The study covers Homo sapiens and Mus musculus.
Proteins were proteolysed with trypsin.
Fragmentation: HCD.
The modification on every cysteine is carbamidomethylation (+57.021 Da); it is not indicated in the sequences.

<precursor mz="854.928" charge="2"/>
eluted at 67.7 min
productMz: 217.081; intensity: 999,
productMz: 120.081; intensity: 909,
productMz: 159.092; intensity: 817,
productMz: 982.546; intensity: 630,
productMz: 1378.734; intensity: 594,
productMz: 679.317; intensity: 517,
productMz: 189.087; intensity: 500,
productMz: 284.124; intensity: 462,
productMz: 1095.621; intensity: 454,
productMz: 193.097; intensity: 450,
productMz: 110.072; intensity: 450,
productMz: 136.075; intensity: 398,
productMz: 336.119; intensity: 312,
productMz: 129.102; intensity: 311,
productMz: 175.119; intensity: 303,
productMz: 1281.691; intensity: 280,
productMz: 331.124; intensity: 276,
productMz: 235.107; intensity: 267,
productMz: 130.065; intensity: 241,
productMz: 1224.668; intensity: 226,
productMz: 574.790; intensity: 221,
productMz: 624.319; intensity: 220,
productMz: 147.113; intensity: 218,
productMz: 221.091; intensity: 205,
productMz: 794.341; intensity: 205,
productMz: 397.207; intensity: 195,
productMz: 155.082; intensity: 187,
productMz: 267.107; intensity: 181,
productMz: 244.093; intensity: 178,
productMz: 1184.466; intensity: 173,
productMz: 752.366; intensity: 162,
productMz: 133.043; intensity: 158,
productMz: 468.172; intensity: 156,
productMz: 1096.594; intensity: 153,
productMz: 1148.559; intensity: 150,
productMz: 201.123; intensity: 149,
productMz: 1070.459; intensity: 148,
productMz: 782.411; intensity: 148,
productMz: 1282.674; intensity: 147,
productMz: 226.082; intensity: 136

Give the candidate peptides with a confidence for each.
SENPGEISLREHEVL [99%]

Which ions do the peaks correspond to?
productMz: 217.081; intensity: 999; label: b2,
productMz: 120.081; intensity: 909; label: ?,
productMz: 159.092; intensity: 817; label: ?,
productMz: 982.546; intensity: 630; label: y8,
productMz: 1378.734; intensity: 594; label: y12,
productMz: 679.317; intensity: 517; label: ?,
productMz: 189.087; intensity: 500; label: a2,
productMz: 284.124; intensity: 462; label: PGE internal,
productMz: 1095.621; intensity: 454; label: y9,
productMz: 193.097; intensity: 450; label: ?,
productMz: 110.072; intensity: 450; label: imm(H),
productMz: 136.075; intensity: 398; label: ?,
productMz: 336.119; intensity: 312; label: ?,
productMz: 129.102; intensity: 311; label: ?,
productMz: 175.119; intensity: 303; label: ?,
productMz: 1281.691; intensity: 280; label: y11,
productMz: 331.124; intensity: 276; label: b3,
productMz: 235.107; intensity: 267; label: ?,
productMz: 130.065; intensity: 241; label: ?,
productMz: 1224.668; intensity: 226; label: y10,
productMz: 574.790; intensity: 221; label: ?,
productMz: 624.319; intensity: 220; label: ?,
productMz: 147.113; intensity: 218; label: ?,
productMz: 221.091; intensity: 205; label: ?,
productMz: 794.341; intensity: 205; label: ?,
productMz: 397.207; intensity: 195; label: PGEI internal,
productMz: 155.082; intensity: 187; label: ?,
productMz: 267.107; intensity: 181; label: ?,
productMz: 244.093; intensity: 178; label: ?,
productMz: 1184.466; intensity: 173; label: ?,
productMz: 752.366; intensity: 162; label: ?,
productMz: 133.043; intensity: 158; label: ?,
productMz: 468.172; intensity: 156; label: b5-NH3,
productMz: 1096.594; intensity: 153; label: ?,
productMz: 1148.559; intensity: 150; label: ?,
productMz: 201.123; intensity: 149; label: ?,
productMz: 1070.459; intensity: 148; label: ?,
productMz: 782.411; intensity: 148; label: y6,
productMz: 1282.674; intensity: 147; label: ?,
productMz: 226.082; intensity: 136; label: ?

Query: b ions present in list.
b2 and b3.

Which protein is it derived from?
Sorting nexin-18 (SNX18, Q96RF0, Homo sapiens), residues 13 to 27 (not unique: other genes encoding it, 1).

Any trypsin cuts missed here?
The number of missed sites is 1: after R10.